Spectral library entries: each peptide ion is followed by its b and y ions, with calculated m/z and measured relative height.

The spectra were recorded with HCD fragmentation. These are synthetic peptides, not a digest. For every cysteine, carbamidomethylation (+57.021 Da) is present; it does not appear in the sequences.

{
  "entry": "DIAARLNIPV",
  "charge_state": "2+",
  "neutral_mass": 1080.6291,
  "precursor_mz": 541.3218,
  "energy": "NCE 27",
  "peak_mz": [215.139, 229.118, 300.155, 328.223, 377.714, 434.256, 482.782, 640.378, 754.421, 782.488, 853.525, 867.505],
  "abundance": [100, 7, 2, 3, 3, 3, 2, 1, 12, 3, 15, 70],
  "assignment": ["y2", "b2", "b3", "y3", "b7^2+", "b8^2+", "b9^2+", "b6", "b7", "y7", "y8", "b8"]
}

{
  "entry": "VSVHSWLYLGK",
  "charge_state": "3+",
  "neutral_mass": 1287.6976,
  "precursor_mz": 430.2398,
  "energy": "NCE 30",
  "peak_mz": [147.113, 159.113, 187.108, 204.134, 317.218, 348.677, 423.235, 480.282, 502.272, 510.267, 551.806, 593.366, 595.322, 696.346, 779.445, 866.477, 1003.536],
  "abundance": [37, 55, 20, 98, 55, 2, 2, 43, 100, 4, 8, 20, 40, 8, 21, 62, 17],
  "assignment": ["y1", "y3^2+", "b2", "y2", "y3", "b6^2+", "b4", "y4", "y8^2+", "b5", "y9^2+", "y5", "y10^2+", "b6", "y6", "y7", "y8"]
}

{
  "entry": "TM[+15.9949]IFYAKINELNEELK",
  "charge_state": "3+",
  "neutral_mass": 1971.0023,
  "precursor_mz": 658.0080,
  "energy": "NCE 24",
  "peak_mz": [147.113, 249.090, 260.197, 362.174, 389.239, 492.765, 509.243, 518.282, 551.293, 614.308, 615.340, 632.325, 650.859, 672.306, 732.391, 743.343, 745.409, 805.925, 856.914, 862.467, 871.438, 874.452, 935.985, 988.495, 1101.579, 1229.674],
  "abundance": [6, 55, 12, 20, 2, 2, 4, 1, 2, 2, 5, 6, 14, 2, 29, 2, 6, 69, 2, 100, 1, 4, 4, 9, 5, 2],
  "assignment": ["y1", "b2", "y2", "b3", "y3", "b8^2+", "b4", "y4", "y9^2+", "b10^2+", "y10^2+", "y5", "y11^2+", "b5", "y12^2+", "b6", "y6", "y13^2+", "b14^2+", "y14^2+", "b7", "y7", "y15^2+", "y8", "y9", "y10"]
}